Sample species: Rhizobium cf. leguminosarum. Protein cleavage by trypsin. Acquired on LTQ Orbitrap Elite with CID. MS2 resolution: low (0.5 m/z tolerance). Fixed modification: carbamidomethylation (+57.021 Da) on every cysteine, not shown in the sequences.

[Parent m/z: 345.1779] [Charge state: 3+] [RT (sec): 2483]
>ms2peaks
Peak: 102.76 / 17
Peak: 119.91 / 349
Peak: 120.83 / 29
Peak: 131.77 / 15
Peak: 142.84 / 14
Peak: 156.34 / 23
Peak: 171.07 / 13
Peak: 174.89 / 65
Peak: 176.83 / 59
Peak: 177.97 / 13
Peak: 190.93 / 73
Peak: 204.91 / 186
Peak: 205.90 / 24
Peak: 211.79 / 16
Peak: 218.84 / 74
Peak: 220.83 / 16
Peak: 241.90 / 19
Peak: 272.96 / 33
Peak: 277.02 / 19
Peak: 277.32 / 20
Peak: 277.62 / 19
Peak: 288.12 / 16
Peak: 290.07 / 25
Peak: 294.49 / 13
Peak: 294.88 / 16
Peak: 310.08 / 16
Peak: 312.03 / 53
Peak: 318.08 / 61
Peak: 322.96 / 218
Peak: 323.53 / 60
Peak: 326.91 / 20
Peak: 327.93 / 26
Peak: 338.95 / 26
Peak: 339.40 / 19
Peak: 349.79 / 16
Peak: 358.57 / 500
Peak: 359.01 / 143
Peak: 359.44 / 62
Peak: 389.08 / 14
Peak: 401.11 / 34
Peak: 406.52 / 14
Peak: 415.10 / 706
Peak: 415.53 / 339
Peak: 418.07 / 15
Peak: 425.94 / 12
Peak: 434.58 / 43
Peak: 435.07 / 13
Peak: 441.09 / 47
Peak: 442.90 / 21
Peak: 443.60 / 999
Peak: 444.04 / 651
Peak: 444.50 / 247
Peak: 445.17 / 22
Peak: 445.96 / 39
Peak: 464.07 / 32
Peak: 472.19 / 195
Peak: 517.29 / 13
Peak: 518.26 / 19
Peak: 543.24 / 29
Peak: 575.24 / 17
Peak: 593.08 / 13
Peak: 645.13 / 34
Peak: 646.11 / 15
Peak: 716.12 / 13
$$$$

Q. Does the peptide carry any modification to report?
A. No, there is none to report.

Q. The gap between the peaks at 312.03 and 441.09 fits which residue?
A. The spacing of 129.06 matches glutamate (E), whose residue mass is 129.04.

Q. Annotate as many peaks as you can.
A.
y1 +R	174.89
y2 +H	312.03
y3 +E	441.09
y5 +GF	645.13
y5^2+	322.96
y6^2+ +A	358.57
y7^2+ +L	415.10
y8^2+ +G	443.60
b2 +FG	204.91
b3 +L	318.08
b5 +AG	445.96
y8-H2O^2+	434.58
a3	290.07
Imm-F	119.91
y5 isotope	646.11

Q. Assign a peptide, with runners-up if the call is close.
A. FGLAGFEHR (firm)